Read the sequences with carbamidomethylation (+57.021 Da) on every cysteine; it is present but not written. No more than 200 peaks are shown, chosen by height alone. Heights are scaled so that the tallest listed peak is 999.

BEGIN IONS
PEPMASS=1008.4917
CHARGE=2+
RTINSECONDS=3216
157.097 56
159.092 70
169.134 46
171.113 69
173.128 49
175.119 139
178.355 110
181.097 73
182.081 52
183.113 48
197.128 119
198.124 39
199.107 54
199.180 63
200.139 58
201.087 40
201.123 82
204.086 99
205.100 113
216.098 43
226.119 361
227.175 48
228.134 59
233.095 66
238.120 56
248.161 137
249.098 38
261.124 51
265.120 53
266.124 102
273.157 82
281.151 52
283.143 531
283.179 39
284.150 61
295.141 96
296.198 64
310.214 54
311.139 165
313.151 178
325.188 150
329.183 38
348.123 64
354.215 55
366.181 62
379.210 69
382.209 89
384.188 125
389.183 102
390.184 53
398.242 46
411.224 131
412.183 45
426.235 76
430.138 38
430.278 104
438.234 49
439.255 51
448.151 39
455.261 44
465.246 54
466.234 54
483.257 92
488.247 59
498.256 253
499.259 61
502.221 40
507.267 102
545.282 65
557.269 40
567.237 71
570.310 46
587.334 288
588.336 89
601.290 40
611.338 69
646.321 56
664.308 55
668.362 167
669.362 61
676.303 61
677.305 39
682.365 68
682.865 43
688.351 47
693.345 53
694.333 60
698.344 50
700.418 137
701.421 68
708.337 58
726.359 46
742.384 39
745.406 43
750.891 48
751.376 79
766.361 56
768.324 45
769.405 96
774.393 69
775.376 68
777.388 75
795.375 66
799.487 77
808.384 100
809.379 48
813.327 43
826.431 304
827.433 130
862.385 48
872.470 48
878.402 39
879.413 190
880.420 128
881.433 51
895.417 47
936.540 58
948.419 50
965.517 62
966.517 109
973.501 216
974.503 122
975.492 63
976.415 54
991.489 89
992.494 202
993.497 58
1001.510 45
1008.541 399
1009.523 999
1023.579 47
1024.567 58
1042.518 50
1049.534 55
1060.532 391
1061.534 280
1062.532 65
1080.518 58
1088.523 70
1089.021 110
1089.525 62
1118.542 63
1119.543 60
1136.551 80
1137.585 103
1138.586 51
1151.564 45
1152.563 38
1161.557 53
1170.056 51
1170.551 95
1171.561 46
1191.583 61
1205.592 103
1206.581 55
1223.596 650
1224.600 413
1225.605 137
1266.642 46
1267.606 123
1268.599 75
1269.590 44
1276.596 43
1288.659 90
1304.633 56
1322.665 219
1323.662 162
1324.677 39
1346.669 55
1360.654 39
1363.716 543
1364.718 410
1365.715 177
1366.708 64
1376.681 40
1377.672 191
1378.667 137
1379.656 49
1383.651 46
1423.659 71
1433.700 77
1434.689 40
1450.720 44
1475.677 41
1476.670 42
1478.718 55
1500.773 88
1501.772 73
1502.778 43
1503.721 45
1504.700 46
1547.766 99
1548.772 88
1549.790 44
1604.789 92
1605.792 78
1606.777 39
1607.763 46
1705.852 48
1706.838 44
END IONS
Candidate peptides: {"FYTGPQVYSFGTGLSYTK": "99%"}
Calculated monoisotopic mass: 2014.9676 Da
Matched intensity: 32%
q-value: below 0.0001
Measured neutral mass: 2014.969 Da
Residues whose order the peaks leave open: F1-Y2, T17-K18
Matched peaks: 248.161 is y2 | 411.224 is y3 | 498.256 is y4 | 611.338 is y5 | 668.362 is y6 | 769.405 is y7 | 826.431 is y8 | 973.501 is y9 | 1060.532 is y10 | 1223.596 is y11 | 1322.665 is y12 | 1450.720 is y13 | 1547.766 is y14 | 774.393 is y14++ | 1604.789 is y15 | 1705.852 is y16 | 311.139 is b2 | 412.183 is b3 | 1042.518 is y10-H2O | 1205.592 is y11-H2O | 1433.700 is y13-NH3 | 676.303 is b6-H2O | 775.376 is b7-H2O | 283.143 is a2 | 384.188 is a3 | 216.098 is internal-GTG | 325.188 is internal-PQV | 329.183 is internal-GTGL | 382.209 is internal-GPQV | 488.247 is internal-PQVY | 499.259 is y4 13C | 669.362 is y6 13C | 677.305 is b6-H2O 13C | 827.433 is y8 13C | 974.503 is y9 13C | 1061.534 is y10 13C | 1062.532 is y10 13C2 | 1224.600 is y11 13C | 1225.605 is y11 13C2 | 1323.662 is y12 13C | 1324.677 is y12 13C2 | 1548.772 is y14 13C | 1605.792 is y15 13C

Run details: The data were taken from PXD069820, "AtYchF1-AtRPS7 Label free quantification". This one is from Arabidopsis thaliana. Experimental condition: material: whole seedlings; time: 11 days old. Peptides were generated by digestion with trypsin. Recorded with HCD fragmentation (instrument: Orbitrap Fusion Lumos).